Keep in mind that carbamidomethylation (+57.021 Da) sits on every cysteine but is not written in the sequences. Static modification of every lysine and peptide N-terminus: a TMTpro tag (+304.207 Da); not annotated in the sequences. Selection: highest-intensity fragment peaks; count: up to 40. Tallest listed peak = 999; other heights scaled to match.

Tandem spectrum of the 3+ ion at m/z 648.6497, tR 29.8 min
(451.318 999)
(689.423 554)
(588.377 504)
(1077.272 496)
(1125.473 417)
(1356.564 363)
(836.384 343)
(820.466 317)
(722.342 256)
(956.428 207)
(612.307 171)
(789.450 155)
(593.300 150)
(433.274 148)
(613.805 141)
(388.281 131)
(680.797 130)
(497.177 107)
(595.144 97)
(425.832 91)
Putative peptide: GACENCGAMTHK (confidence 99%)
Monoisotopic mass: 1942.9309 Da
Precursor error: -1.8 ppm
Intensity explained: 63%
Bonds covered: 8 of 11
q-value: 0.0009
Protein: Pre-mRNA-splicing factor SLU7 (SLU7, O95391)
Residues: 118-129
Neutral mass: 1942.927 Da
Stretches of unproven order: G1-A2, C6-A8
Fragment annotation: y1 +K (451.318), y2 +H (588.377), y3 +T (689.423), y4 +M (820.466), b2 +GA (433.274), b3 +C (593.300), b4 +E (722.342), b5 +N (836.384), b10 (1356.564)

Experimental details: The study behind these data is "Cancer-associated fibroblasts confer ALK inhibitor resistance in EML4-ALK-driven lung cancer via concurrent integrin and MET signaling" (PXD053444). The material is from Homo sapiens. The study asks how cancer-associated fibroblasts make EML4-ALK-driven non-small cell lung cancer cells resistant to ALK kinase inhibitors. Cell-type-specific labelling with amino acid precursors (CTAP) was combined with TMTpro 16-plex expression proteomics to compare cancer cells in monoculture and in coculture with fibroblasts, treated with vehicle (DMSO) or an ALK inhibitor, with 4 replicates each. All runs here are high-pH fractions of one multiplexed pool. Sample details: run type: fraction series; extract: whole proteome (no phospho-enrichment); tmt channels: vehicle (DMSO) or ALK inhibitor (AL1), monoculture or coculture with fibroblasts, 4 replicates each; fraction: 12. The proteins were cleaved with trypsin. These spectra were measured on Q Exactive.